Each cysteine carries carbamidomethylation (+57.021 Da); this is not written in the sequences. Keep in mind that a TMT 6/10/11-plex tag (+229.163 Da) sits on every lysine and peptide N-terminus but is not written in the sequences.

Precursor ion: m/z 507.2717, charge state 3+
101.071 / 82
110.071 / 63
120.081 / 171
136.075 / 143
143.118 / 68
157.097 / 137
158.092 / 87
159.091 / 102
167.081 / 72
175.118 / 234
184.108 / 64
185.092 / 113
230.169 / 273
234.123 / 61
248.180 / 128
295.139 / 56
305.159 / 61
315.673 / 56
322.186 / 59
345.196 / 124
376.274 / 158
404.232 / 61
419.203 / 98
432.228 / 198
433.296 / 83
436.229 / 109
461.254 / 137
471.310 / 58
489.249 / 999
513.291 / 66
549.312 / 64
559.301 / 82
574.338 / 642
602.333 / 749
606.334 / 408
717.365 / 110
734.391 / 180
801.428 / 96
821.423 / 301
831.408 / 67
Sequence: DSGLPSQGLNFR, probability 0.99
Modifications: only the fixed ones
Formula: C63[13C]4H107N18[15N]O21
Monoisotopic mass: 1518.7993 Da
Share of listed intensity explained: 80%
Cleavages seen: 11 of 11
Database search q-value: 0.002
Organism: Mus musculus
Precursor neutral mass: 1518.793 Da
Peak annotations:
101.071 / 82 (Q immonium)
110.071 / 63 (?)
120.081 / 171 (F immonium)
136.075 / 143 (?)
143.118 / 68 (?)
157.097 / 137 (internal PS-CO)
158.092 / 87 (y1-NH3)
159.091 / 102 (?)
167.081 / 72 (internal PS-H2O)
175.118 / 234 (y1)
184.108 / 64 (?)
185.092 / 113 (internal PS)
230.169 / 273 (intact tag)
234.123 / 61 (?)
248.180 / 128 (?)
295.139 / 56 (?)
305.159 / 61 (y2-NH3)
315.673 / 56 (?)
322.186 / 59 (y2)
345.196 / 124 (b1)
376.274 / 158 (?)
404.232 / 61 (a2)
419.203 / 98 (y3-NH3)
432.228 / 198 (b2)
433.296 / 83 (?)
436.229 / 109 (y3)
461.254 / 137 (a3)
471.310 / 58 (?)
489.249 / 999 (b3)
513.291 / 66 (?)
549.312 / 64 (y4)
559.301 / 82 (?)
574.338 / 642 (a4)
602.333 / 749 (b4)
606.334 / 408 (y5)
717.365 / 110 (y6-NH3)
734.391 / 180 (y6)
801.428 / 96 (?)
821.423 / 301 (y7)
831.408 / 67 (?)

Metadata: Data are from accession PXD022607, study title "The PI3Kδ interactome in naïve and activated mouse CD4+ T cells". Derived from Mus musculus. The sample: material: CD4+ T cell blasts; extract: streptavidin affinity purification; mixed: p110δ-AviTag vs control pull-down, unstimulated vs TCR-stimulated. The protein sample was treated with trypsin for digestion. Instrument = Q Exactive Plus; fragmentation = HCD.